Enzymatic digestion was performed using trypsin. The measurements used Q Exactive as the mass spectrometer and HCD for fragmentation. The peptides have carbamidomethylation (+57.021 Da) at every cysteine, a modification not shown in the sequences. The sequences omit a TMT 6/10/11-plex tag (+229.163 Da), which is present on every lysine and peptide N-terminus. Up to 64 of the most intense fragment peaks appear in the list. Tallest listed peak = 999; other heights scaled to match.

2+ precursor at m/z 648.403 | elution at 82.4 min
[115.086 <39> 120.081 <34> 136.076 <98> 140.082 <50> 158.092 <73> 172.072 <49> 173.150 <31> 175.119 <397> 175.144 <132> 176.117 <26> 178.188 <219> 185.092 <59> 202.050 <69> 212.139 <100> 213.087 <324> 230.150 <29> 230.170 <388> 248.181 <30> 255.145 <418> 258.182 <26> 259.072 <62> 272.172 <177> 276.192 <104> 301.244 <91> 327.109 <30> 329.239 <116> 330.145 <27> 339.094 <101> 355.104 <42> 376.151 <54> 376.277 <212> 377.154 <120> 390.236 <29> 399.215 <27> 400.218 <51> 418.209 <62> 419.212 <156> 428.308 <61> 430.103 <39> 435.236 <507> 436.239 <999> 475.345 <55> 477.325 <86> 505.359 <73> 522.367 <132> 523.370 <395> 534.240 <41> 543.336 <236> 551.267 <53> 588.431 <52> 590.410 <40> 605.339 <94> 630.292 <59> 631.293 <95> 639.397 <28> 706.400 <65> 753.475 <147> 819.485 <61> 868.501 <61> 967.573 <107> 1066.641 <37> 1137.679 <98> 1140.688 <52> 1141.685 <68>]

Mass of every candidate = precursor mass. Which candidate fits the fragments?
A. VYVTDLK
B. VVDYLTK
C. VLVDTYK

Option: B; peptide: VVDYLTK.

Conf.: 0.99
Peak assignments: [(230.170, "intact tag"), (543.336, "b3"), (376.277, "y1"), (753.475, "y4"), (329.239, "b1"), (967.573, "y6"), (136.076, "immonium Y"), (301.244, "a1"), (477.325, "y2"), (706.400, "b4"), (868.501, "y5"), (819.485, "b5"), (428.308, "b2"), (590.410, "y3"), (639.397, "precursor-H2O 2+")]